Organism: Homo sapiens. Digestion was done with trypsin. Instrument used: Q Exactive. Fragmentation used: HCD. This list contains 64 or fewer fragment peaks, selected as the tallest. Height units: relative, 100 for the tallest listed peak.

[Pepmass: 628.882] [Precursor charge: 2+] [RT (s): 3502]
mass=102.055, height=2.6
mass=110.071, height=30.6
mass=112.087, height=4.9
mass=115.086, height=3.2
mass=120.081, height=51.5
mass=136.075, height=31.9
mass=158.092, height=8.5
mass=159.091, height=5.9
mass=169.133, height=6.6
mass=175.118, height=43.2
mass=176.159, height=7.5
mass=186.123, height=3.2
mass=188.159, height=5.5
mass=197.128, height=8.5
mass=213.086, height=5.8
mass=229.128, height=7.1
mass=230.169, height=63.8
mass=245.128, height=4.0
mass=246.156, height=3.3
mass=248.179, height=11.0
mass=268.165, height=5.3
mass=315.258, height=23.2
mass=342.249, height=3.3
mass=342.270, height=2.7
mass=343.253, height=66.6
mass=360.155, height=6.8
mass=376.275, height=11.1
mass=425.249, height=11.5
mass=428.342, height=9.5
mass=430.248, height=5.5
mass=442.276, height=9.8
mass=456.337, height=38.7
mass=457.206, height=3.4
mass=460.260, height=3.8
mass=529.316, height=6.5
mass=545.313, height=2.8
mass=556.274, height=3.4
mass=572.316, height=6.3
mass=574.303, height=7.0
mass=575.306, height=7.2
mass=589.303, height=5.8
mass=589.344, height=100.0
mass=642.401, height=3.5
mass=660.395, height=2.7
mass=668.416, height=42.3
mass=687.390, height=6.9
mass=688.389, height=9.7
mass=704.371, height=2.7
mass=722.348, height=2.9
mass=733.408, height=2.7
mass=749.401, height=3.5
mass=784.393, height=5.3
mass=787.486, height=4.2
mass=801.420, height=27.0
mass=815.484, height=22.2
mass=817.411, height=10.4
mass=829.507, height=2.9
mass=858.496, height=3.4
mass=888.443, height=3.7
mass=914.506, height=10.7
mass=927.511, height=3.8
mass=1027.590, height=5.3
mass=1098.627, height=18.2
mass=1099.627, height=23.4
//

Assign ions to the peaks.
589.344 -> y5, 343.253 -> b1, 230.169 -> cleaved tag, 120.081 -> Imm-F, 175.118 -> y1, 668.416 -> b4, 456.337 -> b2, 801.420 -> y7, 315.258 -> a1, 815.484 -> b5, 425.249 -> y4-17, 914.506 -> y8, 442.276 -> y4, 428.342 -> a2, 158.092 -> y1-17, 197.128 -> internal PV, 229.128 -> y2-17, 360.155 -> internal PDF, 169.133 -> internal PV-28, 572.316 -> y5-17, 213.086 -> internal PD, 268.165 -> internal PVA, 784.393 -> y7-17, 112.087 -> Imm-R-17, 787.486 -> a5, 245.128 -> internal FP, 457.206 -> internal PDFP, 556.274 -> internal PDFPV, 246.156 -> y2, 704.371 -> y6

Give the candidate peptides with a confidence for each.
  (tmt)-LIPDFPVAR	confident